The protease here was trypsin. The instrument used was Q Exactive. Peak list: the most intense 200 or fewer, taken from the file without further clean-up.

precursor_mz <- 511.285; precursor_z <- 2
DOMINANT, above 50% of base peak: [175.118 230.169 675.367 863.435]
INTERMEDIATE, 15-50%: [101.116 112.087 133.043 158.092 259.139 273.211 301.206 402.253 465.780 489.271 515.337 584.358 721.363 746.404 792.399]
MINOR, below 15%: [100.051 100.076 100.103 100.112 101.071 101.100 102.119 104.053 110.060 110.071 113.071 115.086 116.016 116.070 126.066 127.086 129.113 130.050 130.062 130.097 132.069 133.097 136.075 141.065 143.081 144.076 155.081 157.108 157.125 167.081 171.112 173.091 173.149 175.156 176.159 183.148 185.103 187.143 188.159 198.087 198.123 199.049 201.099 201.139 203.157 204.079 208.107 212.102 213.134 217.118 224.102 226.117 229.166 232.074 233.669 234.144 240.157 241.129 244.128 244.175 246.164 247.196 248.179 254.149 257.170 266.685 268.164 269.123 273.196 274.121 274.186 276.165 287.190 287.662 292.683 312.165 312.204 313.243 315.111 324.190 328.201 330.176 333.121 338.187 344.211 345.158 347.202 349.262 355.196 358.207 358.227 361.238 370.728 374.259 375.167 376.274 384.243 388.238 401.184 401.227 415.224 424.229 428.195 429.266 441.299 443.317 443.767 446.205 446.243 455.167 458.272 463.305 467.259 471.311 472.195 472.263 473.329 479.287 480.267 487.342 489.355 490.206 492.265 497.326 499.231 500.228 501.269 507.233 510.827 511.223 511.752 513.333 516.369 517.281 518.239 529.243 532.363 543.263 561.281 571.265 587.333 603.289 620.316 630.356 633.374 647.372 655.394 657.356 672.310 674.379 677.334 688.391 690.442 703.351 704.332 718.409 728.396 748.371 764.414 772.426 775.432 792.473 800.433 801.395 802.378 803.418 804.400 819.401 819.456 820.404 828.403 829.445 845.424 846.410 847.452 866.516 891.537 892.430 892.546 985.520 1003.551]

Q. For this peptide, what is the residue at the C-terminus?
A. Arginine, written R.

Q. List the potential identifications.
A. (+229.16)-ATLC(+57.02)ATR
Probability correct: 0.99
Competing matches: n/a

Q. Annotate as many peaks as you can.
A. 112.087 immonium R-NH3; 129.113 immonium R; 133.043 immonium C(cam); 155.081 int. AT-H2O; 157.108 y(1)-H2O; 158.092 y(1)-NH3; 173.091 int. AT; 175.118 y(1); 204.079 int. C(+57.02)A-CO; 230.169 whole tag; 232.074 int. C(+57.02)A; 259.139 y(2)-NH3; 273.211 a(1); 274.121 int. LC(+57.02); 276.165 y(2); 301.206 b(1); 315.111 int. C(+57.02)AT-H2O; 330.176 y(3)-NH3; 333.121 int. C(+57.02)AT; 345.158 int. LC(+57.02)A; 347.202 y(3); 374.259 a(2); 375.167 int. TLC(+57.02); 384.243 b(2)-H2O; 402.253 b(2); 446.205 int. TLC(+57.02)A; 487.342 a(3); 490.206 y(4)-NH3; 497.326 b(3)-H2O; 507.233 y(4); 515.337 b(3); 603.289 y(5)-NH3; 620.316 y(5); 647.372 a(4); 657.356 b(4)-H2O; 675.367 b(4); 703.351 y(6)-H2O; 704.332 y(6)-NH3; 718.409 a(5); 721.363 y(6); 728.396 b(5)-H2O; 746.404 b(5); 819.456 a(6); 829.445 b(6)-H2O; 847.452 b(6)

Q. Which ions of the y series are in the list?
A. y1, y2, y3, y4, y5 and y6.

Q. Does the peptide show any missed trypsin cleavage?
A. No missed sites.

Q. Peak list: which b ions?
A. b1, b2, b3, b4, b5 and b6.